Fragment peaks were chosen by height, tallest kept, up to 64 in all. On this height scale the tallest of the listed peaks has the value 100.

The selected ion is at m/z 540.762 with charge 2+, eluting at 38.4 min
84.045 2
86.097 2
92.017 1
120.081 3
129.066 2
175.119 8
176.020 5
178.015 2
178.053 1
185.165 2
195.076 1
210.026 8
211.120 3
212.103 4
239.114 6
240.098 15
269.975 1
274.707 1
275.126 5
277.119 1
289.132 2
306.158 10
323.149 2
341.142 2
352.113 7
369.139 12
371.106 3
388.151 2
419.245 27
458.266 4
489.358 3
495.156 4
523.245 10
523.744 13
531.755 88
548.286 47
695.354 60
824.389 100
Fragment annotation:
* 175.119 = y1 +R
* 306.158 = y2 +M
* 419.245 = y3 +L
* 548.286 = y4 +E
* 695.354 = y5 +F
* 824.389 = y6 +E
* 289.132 = y2-NH3
* 239.114 = b2-H2O
* 240.098 = b2-NH3
* 369.139 = b3-NH3
* 531.755 = parent-H2O++
* 277.119 = internal-EF
* 84.045 = imm. E-H2O
* 86.097 = imm. L/I
* 120.081 = imm. F
Top candidate: QQEFELMR
Posterior probability: 99%
Calculated mass: 1079.5070 Da
Explained intensity: 81%
Cleavages seen: 6 of 7
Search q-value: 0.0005
From protein: Peptide ABC transporter, substrate-binding protein (CMN_02153, A0AAI9EJS1)
Observed mass: 1079.509 Da

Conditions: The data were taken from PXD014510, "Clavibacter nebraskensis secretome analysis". The analysed material came from Clavibacter nebraskensis NCPPB 2581. The proteins had been digested by trypsin. Acquired on Q Exactive.